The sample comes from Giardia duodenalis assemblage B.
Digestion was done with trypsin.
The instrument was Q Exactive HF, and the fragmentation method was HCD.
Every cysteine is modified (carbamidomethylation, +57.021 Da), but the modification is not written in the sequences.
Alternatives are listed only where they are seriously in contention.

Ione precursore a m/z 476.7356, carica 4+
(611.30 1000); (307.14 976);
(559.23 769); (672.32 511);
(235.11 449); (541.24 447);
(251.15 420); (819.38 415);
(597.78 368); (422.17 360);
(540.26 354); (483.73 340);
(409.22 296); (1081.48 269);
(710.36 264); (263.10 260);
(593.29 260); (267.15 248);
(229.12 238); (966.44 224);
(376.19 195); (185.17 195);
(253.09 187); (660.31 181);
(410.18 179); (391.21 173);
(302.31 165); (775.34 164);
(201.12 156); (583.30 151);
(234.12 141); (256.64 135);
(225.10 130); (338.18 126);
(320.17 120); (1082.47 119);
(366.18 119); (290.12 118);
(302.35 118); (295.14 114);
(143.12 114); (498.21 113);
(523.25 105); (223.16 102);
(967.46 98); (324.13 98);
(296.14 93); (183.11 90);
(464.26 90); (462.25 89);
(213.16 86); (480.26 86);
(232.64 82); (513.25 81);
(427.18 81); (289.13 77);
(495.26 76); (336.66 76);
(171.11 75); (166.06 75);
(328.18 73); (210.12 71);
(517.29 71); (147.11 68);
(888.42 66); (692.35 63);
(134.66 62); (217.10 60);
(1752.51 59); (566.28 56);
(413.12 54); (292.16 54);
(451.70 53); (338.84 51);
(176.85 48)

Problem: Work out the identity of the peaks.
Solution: 147.11 (y1) | 307.14 (y2) | 422.17 (y3) | 559.23 (y4) | 672.32 (y5) | 336.66 (y5++) | 819.38 (y6) | 966.44 (y7) | 483.73 (y7++) | 1081.48 (y8) | 541.24 (y8++) | 597.78 (y9++) | 251.15 (b2) | 338.18 (b3) | 409.22 (b4) | 540.26 (b5) | 611.30 (b6) | 710.36 (b7) | 289.13 (y2-H2O) | 290.12 (y2-NH3) | 320.17 (b3-H2O) | 391.21 (b4-H2O) | 593.29 (b6-H2O) | 692.35 (b7-H2O) | 223.16 (a2) | 583.30 (a6) | 143.12 (AV-CO internal) | 171.11 (AV internal) | 185.17 (VL-CO internal) | 201.12 (LD-CO internal) | 213.16 (VL internal) | 225.10 (HS internal) | 229.12 (LD internal) | 235.11 (DF-CO internal) | 253.09 (HD internal) | 263.10 (DF internal) | 267.15 (FF-CO internal) | 295.14 (FF internal) | 328.18 (VLD internal) | 366.18 (LHD internal) | 376.19 (LDF internal) | 427.18 (HSAM internal) | 513.25 (FLHD internal) | 523.25 (LDFF internal)

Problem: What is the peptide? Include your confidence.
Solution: LHSAMAVLDFFLHDCK
ID confidence: 99%
Could also be: nothing close

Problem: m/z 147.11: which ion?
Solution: Assignment for m/z 147.11: y1, i.e. the last residue (K), charge 1+.

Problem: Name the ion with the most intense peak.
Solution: m/z 611.30 represents b6, namely the first 6 residues (LHSAMA), charge 1+.

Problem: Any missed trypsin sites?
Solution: Missed cleavages: none.

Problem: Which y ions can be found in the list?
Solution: y1, y2, y3, y4, y5, y6, y7, y8 and y9.